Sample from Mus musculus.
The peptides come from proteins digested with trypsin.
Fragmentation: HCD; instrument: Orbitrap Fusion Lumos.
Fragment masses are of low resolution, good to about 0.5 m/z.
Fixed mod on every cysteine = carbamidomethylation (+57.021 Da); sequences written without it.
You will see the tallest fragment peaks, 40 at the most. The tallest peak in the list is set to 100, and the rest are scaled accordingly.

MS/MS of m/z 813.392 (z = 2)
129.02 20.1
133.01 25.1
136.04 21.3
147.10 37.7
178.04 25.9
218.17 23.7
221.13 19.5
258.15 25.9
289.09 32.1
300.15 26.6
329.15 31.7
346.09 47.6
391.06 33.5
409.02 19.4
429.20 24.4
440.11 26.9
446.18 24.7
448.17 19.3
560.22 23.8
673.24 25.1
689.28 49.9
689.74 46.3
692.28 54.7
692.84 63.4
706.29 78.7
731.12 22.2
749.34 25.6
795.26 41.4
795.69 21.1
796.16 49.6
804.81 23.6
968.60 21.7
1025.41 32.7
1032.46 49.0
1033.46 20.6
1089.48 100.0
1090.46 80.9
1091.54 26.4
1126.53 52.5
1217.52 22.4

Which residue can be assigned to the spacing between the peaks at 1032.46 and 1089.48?
The peaks are 57.02 apart, matching glycine (G) with residue mass 57.02.

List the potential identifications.
FTCQGPM[+15.9949]DITIQAK (0.90)

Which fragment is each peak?
129.02 -> y_1-H2O; 147.10 -> y_1; 218.17 -> y_2; 221.13 -> a_2; 346.09 -> y_3; 391.06 -> b_3-H2O; 409.02 -> b_3; 560.22 -> y_5; 673.24 -> b_6-H2O or y_6; 689.28 -> y_12 2+; 1032.46 -> y_9; 1033.46 -> y_9 isotope; 1089.48 -> y_10; 1090.46 -> y_10 isotope; 1217.52 -> y_11